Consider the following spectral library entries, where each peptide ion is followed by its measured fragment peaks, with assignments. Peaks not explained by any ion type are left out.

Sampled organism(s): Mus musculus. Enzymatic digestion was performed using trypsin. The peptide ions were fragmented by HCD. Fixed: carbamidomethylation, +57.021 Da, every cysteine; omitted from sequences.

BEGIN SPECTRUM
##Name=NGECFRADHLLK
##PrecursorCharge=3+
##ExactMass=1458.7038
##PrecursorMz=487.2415
m/z 102.055 (262) E immonium
m/z 110.071 (937) H immonium
m/z 120.081 (210) F immonium
m/z 129.102 (999) y(1)-H2O
m/z 130.086 (712) y(1)-NH3
m/z 133.043 (227) C(cam) immonium
m/z 144.076 (147) a(2)
m/z 147.113 (869) y(1)
m/z 155.045 (272) b(2)-NH3
m/z 172.071 (142) b(2)
m/z 242.186 (129) y(2)-H2O
m/z 260.196 (598) y(2)
m/z 373.280 (185) y(3)
m/z 426.755 (86) y(7)++
m/z 490.240 (104) internal FRAD
m/z 500.289 (186) y(8)++
m/z 510.339 (251) y(4)
m/z 580.305 (454) y(9)++
m/z 644.826 (80) y(10)++
m/z 673.336 (174) y(11)++
END SPECTRUM
Match confidence: confident, 99%